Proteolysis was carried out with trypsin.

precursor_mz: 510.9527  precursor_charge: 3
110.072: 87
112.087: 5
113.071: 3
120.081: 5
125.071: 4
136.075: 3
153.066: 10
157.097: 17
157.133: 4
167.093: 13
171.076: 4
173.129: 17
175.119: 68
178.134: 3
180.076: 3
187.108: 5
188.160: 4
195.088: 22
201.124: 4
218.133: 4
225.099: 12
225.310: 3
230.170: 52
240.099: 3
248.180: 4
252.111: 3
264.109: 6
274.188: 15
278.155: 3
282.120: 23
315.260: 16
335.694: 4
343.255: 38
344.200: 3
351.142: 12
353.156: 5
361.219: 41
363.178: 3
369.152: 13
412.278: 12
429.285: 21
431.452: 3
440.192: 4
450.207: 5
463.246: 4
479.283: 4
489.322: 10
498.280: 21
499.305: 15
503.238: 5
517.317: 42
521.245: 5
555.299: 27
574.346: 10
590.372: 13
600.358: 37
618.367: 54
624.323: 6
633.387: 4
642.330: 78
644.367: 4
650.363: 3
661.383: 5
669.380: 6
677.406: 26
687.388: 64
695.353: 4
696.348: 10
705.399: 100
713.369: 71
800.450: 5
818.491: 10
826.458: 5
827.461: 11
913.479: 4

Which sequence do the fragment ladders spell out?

The 3+ precursor ion, m/z 510.9527, has neutral mass 1529.836 Da.

y series, read from the C-terminus, beginning at water plus a proton (19.018):
y1 175.119: +156.101 = R
y2 274.188: +99.069 = V
y3 361.219: +87.031 = S
y4 498.280: +137.061 = H
y5 555.299: +57.019 = G
y6 642.330: +87.031 = S
y7 713.369: +71.039 = A
y8 826.458: +113.089 = L/I
y9 913.479: +87.021 = S
From the final y ion to the whole peptide (MH+): 617.36 = an unassigned stretch

b series from the N-terminal end, starting value H+ (1.007):
b1 343.255: +342.248 = L/I with the terminal +229.16
b3 517.317: +174.062 = maybe S + S
b4 618.367: +101.050 = T
b5 705.399: +87.032 = S
b6 818.491: +113.092 = L/I

Reading, N- to C-terminus: [+229.1629]-L{174.062}TSLASGHSVR (unresolved stretches are given as masses). Each L may be isoleucine.

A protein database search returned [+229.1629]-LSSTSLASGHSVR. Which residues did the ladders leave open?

SS weighs 174.064, for the gap of 174.062.
Peptide mass: 1529.836 Da (calculated).

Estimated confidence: 0.99
Marked peaks: y1 = 175.119 | y2 = 274.188 | y3 = 361.219 | y4 = 498.280 | y5 = 555.299 | y5++ = 278.155 | y6 = 642.330 | y7 = 713.369 | y8 = 826.458 | y9 = 913.479 | b1 = 343.255 | b3 = 517.317 | b4 = 618.367 | b5 = 705.399 | b6 = 818.491 | y6-H2O = 624.323 | y7-H2O = 695.353 | y7-NH3 = 696.348 | b2-H2O = 412.278 | b3-H2O = 499.305 | b4-H2O = 600.358 | b5-H2O = 687.388 | a1 = 315.260 | a3 = 489.322 | a4 = 590.372 | a5 = 677.406 | int(GH-CO) = 167.093 | int(SL-CO) = 173.129 | int(SV) = 187.108 | int(GH) = 195.088 | int(SL) = 201.124 | int(HS) = 225.099 | int(SGH-H2O) = 264.109 | int(SGH) = 282.120 | int(ASGH) = 353.156 | int(SGHS) = 369.152 | imm(H) = 110.072 | imm(R-NH3) = 112.087 | tag ion = 230.170